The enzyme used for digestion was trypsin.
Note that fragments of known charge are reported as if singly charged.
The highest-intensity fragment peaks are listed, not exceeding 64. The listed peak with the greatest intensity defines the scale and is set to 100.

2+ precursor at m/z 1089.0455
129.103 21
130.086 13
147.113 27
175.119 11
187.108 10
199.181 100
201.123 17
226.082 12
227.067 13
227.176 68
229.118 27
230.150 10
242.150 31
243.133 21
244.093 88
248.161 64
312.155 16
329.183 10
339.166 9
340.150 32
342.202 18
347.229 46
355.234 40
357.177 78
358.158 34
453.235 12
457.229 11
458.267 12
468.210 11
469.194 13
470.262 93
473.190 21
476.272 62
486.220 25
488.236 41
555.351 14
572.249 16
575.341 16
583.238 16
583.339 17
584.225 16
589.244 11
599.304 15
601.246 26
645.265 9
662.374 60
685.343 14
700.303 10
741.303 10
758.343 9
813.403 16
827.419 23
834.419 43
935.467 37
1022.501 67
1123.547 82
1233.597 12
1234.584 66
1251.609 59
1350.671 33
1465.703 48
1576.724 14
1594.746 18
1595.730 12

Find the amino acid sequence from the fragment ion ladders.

For the precursor at m/z 1089.0455 in charge state 2+, the neutral mass is 2176.076 Da.

The y series goes from the C-terminus, and its starting value is water plus a proton (19.018):
y1 147.113: +128.095 = K
y2 248.161: +101.048 = T
y3 347.229: +99.068 = V
y4 476.272: +129.043 = E
y5 575.341: +99.069 = V
y6 662.374: +87.033 = S
y8 834.419: +172.045 = possibly D + G
y9 935.467: +101.048 = T
y10 1022.501: +87.034 = S
y11 1123.547: +101.046 = T
y12 1251.609: +128.062 = Q
y13 1350.671: +99.062 = V
y14 1465.703: +115.032 = D
y15 1594.746: +129.043 = E
Last y ion to MH+: 582.34 = a gap (residues unknown)

b series, reading in from the N-terminus, initial value a proton (1.007):
b2 227.176: +226.169 = maybe L/I + L/I
b3 355.234: +128.058 = Q
b4 470.262: +115.028 = D
b(n) 827.419: +357.157 = a gap (residues unknown)

The complement of y 1594.746 lies 113.08 from b 470.262: L/I

Putting the steps together: <gap 226.169>QDLEDVQTST<gap 172.045>SVEVTK. This is not a full sequence. L = Leu or Ile.

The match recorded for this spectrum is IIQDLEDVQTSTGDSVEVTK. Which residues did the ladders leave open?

226.169: II, 226.168 by calculation
172.045: GD, 172.048 by calculation
Calculated mass 2176.075 Da; observed 2176.076 Da.

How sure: 0.99
Assignments:
147.113	y1
248.161	y2
347.229	y3
476.272	y4
575.341	y5
662.374	y6
834.419	y8
935.467	y9
1022.501	y10
1123.547	y11
1251.609	y12
1350.671	y13
1465.703	y14
1594.746	y15
227.176	b2
355.234	b3
470.262	b4
827.419	b7
129.103	y1-H2O
130.086	y1-NH3
230.150	y2-H2O
1233.597	y12-H2O
1234.584	y12-NH3
1576.724	y15-H2O
453.235	b4-NH3
199.181	a2
187.108	SV internal
201.123	VT internal
229.118	DL internal
242.150	IQ internal
243.133	LE internal
244.093	QD internal
329.183	VQT internal
340.150	DLE-H2O internal
357.177	IQD internal
358.158	DLE internal
457.229	LEDV internal
473.190	DLED internal
486.220	QDLE internal